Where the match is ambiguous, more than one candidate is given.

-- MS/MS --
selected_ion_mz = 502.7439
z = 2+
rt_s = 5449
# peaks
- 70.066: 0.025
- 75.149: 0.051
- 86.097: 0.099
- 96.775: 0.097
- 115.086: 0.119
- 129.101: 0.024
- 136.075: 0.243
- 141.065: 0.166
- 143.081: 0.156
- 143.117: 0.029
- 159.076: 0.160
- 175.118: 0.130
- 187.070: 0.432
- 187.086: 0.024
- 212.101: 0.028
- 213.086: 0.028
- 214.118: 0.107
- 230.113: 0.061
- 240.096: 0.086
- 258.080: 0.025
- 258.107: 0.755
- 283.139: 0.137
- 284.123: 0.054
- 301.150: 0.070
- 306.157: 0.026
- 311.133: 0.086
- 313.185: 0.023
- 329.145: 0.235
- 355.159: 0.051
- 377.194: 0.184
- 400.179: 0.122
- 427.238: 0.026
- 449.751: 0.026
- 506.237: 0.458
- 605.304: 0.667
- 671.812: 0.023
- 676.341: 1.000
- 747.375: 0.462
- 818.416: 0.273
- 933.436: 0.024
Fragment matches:
115.086: int. AA-28
143.081: int. AA
159.076: a2
175.118: y1
187.070: b2
214.118: int. AAA
230.113: a3
240.096: b3-18
258.107: b3
301.150: a4
306.157: y2
311.133: b4-18
313.185: int. AAAV
329.145: b4
377.194: y3
400.179: b5
506.237: y4
605.304: y5
676.341: y6
747.375: y7
818.416: y8
933.436: y9
Best candidate: ADAAAVEAMR 99%
Mods: none | Elemental formula: C40H69N13O15S | Backbone bonds with an ion: 9 of 9 | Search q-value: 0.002 | Residues whose order the peaks leave open: none

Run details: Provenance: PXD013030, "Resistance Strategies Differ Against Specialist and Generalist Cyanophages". Sample details: organism: Synechococcus; treatment: cyanophage infection. Peptides were generated by digestion with trypsin. Precursors were fragmented using HCD; instrument: Q Exactive.